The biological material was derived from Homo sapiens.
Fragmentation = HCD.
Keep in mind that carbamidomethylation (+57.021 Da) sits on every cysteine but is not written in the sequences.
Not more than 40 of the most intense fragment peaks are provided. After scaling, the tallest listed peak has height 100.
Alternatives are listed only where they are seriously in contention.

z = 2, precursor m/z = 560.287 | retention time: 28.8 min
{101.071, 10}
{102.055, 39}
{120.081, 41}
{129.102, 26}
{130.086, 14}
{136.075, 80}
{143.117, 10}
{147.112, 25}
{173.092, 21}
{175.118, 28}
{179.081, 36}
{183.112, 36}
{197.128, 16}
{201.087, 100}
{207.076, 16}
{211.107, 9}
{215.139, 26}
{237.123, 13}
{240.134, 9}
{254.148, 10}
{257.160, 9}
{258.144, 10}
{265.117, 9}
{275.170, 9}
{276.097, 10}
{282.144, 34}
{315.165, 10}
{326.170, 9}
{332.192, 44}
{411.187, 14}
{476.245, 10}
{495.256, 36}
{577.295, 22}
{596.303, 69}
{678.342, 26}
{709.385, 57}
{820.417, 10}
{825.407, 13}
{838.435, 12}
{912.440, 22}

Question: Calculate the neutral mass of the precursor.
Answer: 1118.559 Da = 2 × (m/z − 1.00728).

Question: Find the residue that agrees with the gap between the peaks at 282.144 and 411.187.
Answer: A gap of 129.043 fits glutamate (E), residue mass 129.043.

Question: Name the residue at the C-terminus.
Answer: The residue is lysine (K).

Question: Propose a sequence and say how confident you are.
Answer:
* (pyro)-QVAEITYGQK (confidence 99%)

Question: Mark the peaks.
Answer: 147.112 is y1, 275.170 is y2, 332.192 is y3, 495.256 is y4, 596.303 is y5, 709.385 is y6, 838.435 is y7, 211.107 is b2, 282.144 is b3, 411.187 is b4, 129.102 is y1-H2O, 130.086 is y1-NH3, 257.160 is y2-H2O, 258.144 is y2-NH3, 315.165 is y3-NH3, 820.417 is y7-H2O, 265.117 is b3-NH3, 183.112 is a2, 254.148 is a3, 173.092 is internal AE-CO, 197.128 is internal IT-H2O, 201.087 is internal AE, 215.139 is internal IT, 101.071 is imm(Q), 102.055 is imm(E), 136.075 is imm(Y)

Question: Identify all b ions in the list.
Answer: b2, b3 and b4.